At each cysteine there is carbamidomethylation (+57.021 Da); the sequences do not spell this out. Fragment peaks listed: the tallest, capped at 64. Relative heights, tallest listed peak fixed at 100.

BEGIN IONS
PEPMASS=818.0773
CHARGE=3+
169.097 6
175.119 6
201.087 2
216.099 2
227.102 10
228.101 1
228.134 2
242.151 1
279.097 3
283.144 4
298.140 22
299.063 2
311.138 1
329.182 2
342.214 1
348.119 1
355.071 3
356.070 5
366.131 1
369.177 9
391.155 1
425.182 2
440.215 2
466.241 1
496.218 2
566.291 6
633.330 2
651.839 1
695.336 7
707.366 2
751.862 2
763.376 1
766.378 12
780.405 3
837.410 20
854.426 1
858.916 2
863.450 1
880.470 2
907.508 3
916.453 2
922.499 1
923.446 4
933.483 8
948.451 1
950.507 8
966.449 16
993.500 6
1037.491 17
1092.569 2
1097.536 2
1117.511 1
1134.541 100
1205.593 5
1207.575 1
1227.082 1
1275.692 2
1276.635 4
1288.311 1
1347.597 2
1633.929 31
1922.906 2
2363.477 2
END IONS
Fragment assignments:
175.12  y_1
566.29  y_4
695.34  y_5
766.38  y_6
966.45  y_8
1037.49  y_9
1134.54  y_10
1205.59  y_11
1276.64  y_12
751.86  y_14++
311.14  b_2
425.18  b_3
496.22  b_4
780.41  b_6
950.51  b_8
948.45  y_8-H2O
1117.51  y_10-NH3
763.38  b_6-NH3
933.48  b_8-NH3
283.14  a_2
169.10  int(AP)
201.09  int(EA)
227.10  int(PE)
298.14  int(PEA)
342.21  int(LK[Carbamyl]G)
369.18  int(PEAA)
440.22  int(PAEAA)
Peptide matches: {"FYNALK[Carbamyl]GLPEAAPAEAAEYVER": "90%"}
Modifications: carbamylation on K6
Formula: C111H166N28O35
Theoretical neutral mass: 2451.2070 Da
Mass error: +1.2 ppm
Explained intensity: 68%
Cleavages seen: 14 of 21
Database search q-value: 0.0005
Protein: Cysteine--tRNA ligase (cysS, Q9I2U7)
Protein positions: 319-340
Protein's organism: Pseudomonas aeruginosa

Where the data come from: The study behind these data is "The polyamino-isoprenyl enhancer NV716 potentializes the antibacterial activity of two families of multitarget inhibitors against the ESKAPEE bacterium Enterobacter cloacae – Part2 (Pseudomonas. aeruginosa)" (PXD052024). Organism(s): Pseudomonas aeruginosa BWHPSA046. Sample details: strain: PAO1; material: total cell lysate; extract: streptavidin enrichment of desthiobiotin-clicked proteins. Proteins were cut into peptides with trypsin. Instrument for these spectra: Q Exactive Plus. The software merged each recognised isotope cluster into one peak at charge 1.